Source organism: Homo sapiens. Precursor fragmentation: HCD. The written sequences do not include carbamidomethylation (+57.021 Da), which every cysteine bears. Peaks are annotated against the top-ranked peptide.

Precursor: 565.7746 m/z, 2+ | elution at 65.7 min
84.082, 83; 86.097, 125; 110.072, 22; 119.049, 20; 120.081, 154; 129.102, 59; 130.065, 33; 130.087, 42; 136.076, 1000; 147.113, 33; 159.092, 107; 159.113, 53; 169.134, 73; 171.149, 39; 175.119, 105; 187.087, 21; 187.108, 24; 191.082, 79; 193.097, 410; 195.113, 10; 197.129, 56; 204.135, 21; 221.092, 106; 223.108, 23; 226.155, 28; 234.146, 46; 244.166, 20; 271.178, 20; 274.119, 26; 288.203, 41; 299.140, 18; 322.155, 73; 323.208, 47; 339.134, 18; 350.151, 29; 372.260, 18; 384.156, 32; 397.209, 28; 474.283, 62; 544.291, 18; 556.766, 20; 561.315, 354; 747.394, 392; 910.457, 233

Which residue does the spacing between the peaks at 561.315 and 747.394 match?
Observed difference: 186.079. Matching residue: tryptophan (W). Residue mass: 186.079.

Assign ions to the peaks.
175.119: y1 +R
288.203: y2 +I
474.283: y3 +W
561.315: y4 +S
747.394: y5 +W
910.457: y6 +Y
221.092: b2 +GY
384.156: b3 +Y
271.178: y2-NH3
544.291: y4-NH3
193.097: a2
556.766: p-H2O++
274.119: int. WS
322.155: int. YW-CO
350.151: int. YW
86.097: immonium L/I
136.076: immonium Y
159.092: immonium W

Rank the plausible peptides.
* GYYWSWIR [firm, 99%]

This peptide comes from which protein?
Immunoglobulin heavy variable 4-31 (IGHV4-31, P0DP07), residues 52 to 59; number of other genes with the same peptide: 1.

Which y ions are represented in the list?
y1, y2, y3, y4, y5 and y6.

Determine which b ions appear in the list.
b2 and b3.